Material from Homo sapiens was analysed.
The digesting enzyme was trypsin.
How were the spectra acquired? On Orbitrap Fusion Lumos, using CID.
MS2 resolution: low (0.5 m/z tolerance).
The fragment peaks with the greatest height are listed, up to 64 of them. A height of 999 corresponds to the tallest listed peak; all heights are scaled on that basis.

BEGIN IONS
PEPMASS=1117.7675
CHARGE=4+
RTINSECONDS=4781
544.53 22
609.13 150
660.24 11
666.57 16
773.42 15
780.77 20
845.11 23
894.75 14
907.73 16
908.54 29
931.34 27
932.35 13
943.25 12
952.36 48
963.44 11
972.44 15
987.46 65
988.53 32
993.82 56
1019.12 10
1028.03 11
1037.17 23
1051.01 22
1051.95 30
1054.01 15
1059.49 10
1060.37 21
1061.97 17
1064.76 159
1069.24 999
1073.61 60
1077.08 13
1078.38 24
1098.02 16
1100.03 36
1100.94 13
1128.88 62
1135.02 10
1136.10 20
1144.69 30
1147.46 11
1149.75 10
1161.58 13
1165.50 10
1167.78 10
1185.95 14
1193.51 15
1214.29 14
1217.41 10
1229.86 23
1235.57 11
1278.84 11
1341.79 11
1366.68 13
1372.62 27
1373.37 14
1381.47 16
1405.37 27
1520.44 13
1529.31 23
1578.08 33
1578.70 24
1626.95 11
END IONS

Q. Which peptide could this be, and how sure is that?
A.
1. [TMT6plex]-TSELIVDGQEEK[TMT6plex]DT[Phospho]DVEEGS[Phospho]EVEDERPAWNSK[TMT6plex] [85%]
2. [TMT6plex]-TS[Phospho]ELIVDGQEEK[TMT6plex]DTDVEEGS[Phospho]EVEDERPAWNSK[TMT6plex] [5%]
Too few site-determining ions to place the modification firmly.

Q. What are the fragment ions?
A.
- 609.13: y8++
- 987.46: b7
- 993.82: b14-H3PO4++
- 1578.08: b24-H3PO4++
- 988.53: b7 13C
- 931.34: y6
- 1229.86: b18-H3PO4++
- 1037.17: y16-H3PO4++
- 845.11: y12++
- 544.53: y7++
- 1051.01: b15-H3PO4++
- 932.35: y6 13C

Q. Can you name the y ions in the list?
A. y6, y7, y8 and y12.

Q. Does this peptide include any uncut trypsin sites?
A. 1, on the C-terminal side of K12.

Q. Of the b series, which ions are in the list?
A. b7.